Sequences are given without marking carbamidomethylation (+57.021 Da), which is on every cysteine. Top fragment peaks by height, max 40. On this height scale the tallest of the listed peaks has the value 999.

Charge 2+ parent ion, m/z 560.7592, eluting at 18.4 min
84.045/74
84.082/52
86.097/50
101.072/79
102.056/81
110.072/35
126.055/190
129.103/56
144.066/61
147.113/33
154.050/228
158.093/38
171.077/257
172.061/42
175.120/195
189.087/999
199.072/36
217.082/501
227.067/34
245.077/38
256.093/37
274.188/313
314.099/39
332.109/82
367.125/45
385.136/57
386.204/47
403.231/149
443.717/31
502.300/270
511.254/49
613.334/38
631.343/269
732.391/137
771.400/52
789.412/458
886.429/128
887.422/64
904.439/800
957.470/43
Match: SEDGTEVEVR
Confidence: confident
Modifications: none
Formula: C44H73N13O21
Matched intensity: 78%
Bonds covered: 8 of 9
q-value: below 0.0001
Organism: Gibberella zeae
Observed mass: 1119.504 Da
Order taken from the database: S1-E2
What each peak is: 189.087: a2 | 904.439: y8 | 217.082: b2 | 789.412: y7 | 274.188: y2 | 502.300: y4 | 631.343: y5 | 175.120: y1 | 403.231: y3 | 732.391: y6 | 886.429: y8-H2O | 332.109: b3 | 102.056: imm(E) | 84.045: imm(E-H2O) | 771.400: y7-H2O | 386.204: y3-NH3 | 314.099: b3-H2O | 158.093: y1-NH3 | 613.334: y5-H2O | 245.077: internal ED | 199.072: b2-H2O | 227.067: internal ED-H2O | 443.717: y8-H2O++

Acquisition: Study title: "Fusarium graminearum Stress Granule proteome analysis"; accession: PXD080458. The sample under study is from Fusarium graminearum. Recorded for this sample: extract: stress granule-enriched fraction. Enzyme used for proteolysis: trypsin. Run on Q Exactive.